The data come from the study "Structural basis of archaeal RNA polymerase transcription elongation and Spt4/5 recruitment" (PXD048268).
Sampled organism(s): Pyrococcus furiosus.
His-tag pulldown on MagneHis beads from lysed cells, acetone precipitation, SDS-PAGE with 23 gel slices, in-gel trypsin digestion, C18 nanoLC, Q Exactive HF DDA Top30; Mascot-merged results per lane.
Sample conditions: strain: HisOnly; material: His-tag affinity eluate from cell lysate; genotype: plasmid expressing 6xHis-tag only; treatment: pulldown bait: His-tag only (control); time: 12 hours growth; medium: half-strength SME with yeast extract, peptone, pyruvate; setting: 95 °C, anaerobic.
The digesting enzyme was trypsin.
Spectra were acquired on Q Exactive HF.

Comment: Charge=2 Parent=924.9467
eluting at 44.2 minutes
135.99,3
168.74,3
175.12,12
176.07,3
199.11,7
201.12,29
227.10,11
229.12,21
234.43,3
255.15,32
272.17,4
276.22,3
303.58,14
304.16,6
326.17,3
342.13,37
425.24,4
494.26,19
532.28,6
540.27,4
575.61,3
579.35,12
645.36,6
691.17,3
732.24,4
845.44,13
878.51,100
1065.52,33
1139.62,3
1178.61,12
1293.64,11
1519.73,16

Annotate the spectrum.
175.12 -> y1, 201.12 -> a2, 229.12 -> b2, 304.16 -> y2, 342.13 -> internal PED, 532.28 -> y4, 645.36 -> y5, 845.44 -> y7, 1065.52 -> y9, 1178.61 -> y10, 1293.64 -> y11, 1519.73 -> y13

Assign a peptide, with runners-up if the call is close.
DLTPEDLGYAELVEER
Chance of being right: 0.99
Other possibilities: nothing close

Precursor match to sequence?
The error is 0.0 ppm relative to the theoretical m/z of 924.9467.

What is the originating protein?
Thermosome subunit (PFDSM3638_09940, A0A5C0XS07), residues 338 to 353.

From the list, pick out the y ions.
y1, y2, y4, y5, y7, y9, y10, y11 and y13.